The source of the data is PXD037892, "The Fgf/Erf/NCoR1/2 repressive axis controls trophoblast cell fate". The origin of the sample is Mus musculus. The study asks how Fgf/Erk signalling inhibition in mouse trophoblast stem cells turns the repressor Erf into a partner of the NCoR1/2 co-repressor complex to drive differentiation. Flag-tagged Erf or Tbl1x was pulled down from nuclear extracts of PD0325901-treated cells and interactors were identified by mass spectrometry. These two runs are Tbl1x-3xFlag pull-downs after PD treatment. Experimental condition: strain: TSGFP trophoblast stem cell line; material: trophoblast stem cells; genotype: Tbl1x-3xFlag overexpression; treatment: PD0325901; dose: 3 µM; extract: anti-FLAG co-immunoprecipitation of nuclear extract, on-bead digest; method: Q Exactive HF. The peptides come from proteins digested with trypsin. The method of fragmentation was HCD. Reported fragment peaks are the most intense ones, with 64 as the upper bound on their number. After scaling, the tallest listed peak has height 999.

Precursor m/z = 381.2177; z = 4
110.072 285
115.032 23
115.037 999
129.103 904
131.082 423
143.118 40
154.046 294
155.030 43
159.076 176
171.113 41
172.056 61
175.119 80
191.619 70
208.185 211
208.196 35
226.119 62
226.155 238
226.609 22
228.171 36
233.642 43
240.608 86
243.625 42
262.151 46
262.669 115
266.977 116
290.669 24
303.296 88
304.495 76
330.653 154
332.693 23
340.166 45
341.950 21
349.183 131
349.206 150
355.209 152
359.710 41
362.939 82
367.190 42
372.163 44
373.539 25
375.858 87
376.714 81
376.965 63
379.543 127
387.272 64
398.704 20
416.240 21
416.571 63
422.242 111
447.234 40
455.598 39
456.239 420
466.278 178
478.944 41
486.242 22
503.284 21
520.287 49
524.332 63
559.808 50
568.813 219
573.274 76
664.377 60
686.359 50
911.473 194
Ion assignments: 110.072: immonium H, 131.082: a2, 159.076: b2, 175.119: y1, 243.625: y4++, 262.151: y2, 304.495: y8+++, 349.183: y3, 376.714: prec-H2O++++, 376.965: prec-NH3++++, 379.543: y10+++, 398.704: y7-H2O++, 422.242: y11+++, 447.234: y8-H2O++, 456.239: y8++, 478.944: y13+++, 486.242: y4, 520.287: y9++, 559.808: y10-H2O++, 568.813: y10++, 573.274: y5, 686.359: y6, 911.473: y8
Candidate sequences:
1. SAVKPKPQLSHSSR	high
Elemental formula: C65H112N22O20; Precursor error: -0.4 ppm; Explained intensity: 36%; Bond coverage: 12 of 13; Source protein: E3 ubiquitin-protein ligase RBBP6 (Rbbp6, P97868); Species: Mus musculus; Precursor neutral mass: 1520.842 Da; Residues the ladder does not order: P7-Q8